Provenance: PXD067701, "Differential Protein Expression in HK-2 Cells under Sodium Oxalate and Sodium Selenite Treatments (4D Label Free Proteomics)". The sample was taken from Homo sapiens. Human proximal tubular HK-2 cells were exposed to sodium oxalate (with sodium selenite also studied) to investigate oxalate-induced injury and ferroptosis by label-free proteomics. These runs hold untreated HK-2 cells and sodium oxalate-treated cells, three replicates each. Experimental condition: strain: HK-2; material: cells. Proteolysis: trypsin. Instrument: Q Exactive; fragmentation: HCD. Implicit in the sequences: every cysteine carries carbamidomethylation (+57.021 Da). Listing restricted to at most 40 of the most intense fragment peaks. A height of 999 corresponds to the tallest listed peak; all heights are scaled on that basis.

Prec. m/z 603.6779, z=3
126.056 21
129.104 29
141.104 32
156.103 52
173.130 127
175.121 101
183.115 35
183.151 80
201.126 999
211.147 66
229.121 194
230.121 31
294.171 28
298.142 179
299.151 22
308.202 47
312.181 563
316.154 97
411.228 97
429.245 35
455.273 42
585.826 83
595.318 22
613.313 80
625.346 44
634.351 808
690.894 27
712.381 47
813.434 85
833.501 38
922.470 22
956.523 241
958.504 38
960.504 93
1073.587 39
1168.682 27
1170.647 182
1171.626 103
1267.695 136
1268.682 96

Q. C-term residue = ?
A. R, that is, arginine.

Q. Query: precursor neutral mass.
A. 1808.012 Da, which is the difference m/z − 1.00728 multiplied by 3.

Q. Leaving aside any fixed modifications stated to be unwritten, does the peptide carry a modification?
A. None.

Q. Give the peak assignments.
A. y1 +R 175.121; y2 +H 312.181; y5 +SVD 613.313; y6 +V 712.381; y7 +T 813.434; y8 +F 960.504; y9 +L 1073.587; y10 +P 1170.647; y10^2+ 585.826; y11 +P 1267.695; y11^2+ 634.351; y12^2+ +I 690.894; b2 +DI 229.121; b3 +S 316.154; y2-H2O 294.171; y11-H2O^2+ 625.346; b3-H2O 298.142; b4-H2O 411.228; a2 201.126; int IP-CO 183.151; int IP 211.147; int IPP 308.202; int PPLF 455.273

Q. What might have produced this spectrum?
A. DISIIPPLFTVSVDHR - high, 99%

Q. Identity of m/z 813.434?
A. Peak m/z 813.434 -> y7: the last 7 residues (TVSVDHR), charge 1+.

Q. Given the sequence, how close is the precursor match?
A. Calculated m/z: 603.6684; error: +15.8 ppm.